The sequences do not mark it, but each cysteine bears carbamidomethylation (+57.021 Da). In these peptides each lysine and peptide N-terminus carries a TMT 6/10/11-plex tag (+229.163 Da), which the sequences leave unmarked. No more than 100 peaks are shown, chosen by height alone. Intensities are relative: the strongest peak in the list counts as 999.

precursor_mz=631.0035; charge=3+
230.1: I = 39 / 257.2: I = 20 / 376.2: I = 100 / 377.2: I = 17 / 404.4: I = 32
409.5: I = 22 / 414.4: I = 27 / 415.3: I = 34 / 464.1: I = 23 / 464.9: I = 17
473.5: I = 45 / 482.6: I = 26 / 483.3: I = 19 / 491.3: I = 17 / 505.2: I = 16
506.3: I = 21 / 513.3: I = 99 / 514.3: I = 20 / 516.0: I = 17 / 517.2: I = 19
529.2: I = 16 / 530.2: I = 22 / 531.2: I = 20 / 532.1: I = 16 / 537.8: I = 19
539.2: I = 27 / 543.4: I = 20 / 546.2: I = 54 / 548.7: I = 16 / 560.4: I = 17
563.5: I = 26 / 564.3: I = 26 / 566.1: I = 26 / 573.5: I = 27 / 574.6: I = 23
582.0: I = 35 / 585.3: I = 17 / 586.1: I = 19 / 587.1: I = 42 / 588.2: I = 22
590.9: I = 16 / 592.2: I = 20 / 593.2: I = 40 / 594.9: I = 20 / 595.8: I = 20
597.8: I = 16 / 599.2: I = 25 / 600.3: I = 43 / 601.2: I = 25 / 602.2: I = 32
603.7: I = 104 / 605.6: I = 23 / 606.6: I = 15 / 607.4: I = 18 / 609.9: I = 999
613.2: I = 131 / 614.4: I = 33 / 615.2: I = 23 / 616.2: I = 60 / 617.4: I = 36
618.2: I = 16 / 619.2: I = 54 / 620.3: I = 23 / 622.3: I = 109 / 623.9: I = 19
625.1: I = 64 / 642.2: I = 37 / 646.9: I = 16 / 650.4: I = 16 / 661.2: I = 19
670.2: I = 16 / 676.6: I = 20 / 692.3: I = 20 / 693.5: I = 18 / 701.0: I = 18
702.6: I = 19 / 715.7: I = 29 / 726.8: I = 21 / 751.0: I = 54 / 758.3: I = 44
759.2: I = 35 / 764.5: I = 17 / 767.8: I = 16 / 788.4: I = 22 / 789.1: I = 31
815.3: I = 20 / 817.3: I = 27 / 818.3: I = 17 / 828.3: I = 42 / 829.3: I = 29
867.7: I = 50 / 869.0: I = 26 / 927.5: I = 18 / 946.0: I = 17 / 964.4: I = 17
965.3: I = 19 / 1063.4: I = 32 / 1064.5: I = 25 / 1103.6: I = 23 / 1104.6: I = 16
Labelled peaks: y1 +K = 376.2, y2 +H = 513.3, y3 +E = 642.2, y4 +W = 828.3, b4 = 600.3, b6 +CG = 817.3, b8 +M(+15.99)V = 1063.4, b11(2+) +WEH = 758.3, y1 iso1 = 377.2, y2 iso1 = 514.3, b6 iso1 = 818.3, y4 iso1 = 829.3, b8 iso1 = 1064.5
Candidates:
  SLGLCGM(+15.99)VWEHK (confidence 90%)
Theoretical neutral mass: 1889.9898 Da; Intensity explained: 13%; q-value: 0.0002

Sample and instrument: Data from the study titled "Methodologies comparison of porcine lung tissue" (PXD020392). In terms of species, the sample is from Sus scrofa domesticus. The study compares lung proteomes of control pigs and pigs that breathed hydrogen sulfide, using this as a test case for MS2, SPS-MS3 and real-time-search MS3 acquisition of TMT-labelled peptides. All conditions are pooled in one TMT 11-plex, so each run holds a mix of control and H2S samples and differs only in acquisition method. Sample details: material: lung tissue; tmt mix: control and hydrogen sulfide inhalation lung samples; fraction: fraction 4. For digestion, trypsin was used. Setup: Orbitrap Fusion Lumos, CID. Fragment tolerance: 0.5 m/z.